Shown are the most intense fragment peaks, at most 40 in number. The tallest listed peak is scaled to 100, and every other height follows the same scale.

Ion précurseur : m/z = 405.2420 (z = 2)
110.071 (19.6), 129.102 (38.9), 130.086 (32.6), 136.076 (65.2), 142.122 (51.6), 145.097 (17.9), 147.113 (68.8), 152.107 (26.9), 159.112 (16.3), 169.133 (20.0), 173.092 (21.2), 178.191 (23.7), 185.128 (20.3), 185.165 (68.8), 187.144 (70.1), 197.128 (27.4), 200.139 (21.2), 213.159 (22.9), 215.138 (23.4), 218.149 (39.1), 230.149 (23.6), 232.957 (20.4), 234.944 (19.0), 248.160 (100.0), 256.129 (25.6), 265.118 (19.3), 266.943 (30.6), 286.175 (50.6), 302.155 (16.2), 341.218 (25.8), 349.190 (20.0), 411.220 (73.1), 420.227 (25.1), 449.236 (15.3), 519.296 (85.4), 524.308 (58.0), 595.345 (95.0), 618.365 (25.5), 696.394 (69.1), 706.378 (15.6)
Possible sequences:
  LTALYTK (confidence 0.99)
Modifications: none
Molecular formula: C38H64N8O11
Monoisotopic mass: 808.4695 Da
Error: -0.0 ppm
Intensity explained: 59%
Order taken from the database: none
Ions assigned:
y1-H2O 129.102
y1-NH3 130.086
Y immonium 136.076
internal TA-CO 145.097
y1 147.113
internal TA 173.092
internal AL 185.128
a2 187.144
b2-H2O 197.128
b2 215.138
y2-H2O 230.149
y2 248.160
internal YT 265.118
b3 286.175
y3 411.220
internal TALY 449.236
y4 524.308
y5 595.345
y6 696.394

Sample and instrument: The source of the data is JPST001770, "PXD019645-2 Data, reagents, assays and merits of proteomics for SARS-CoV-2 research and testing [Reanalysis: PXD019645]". Digested with trypsin. Acquired on Orbitrap Fusion Lumos.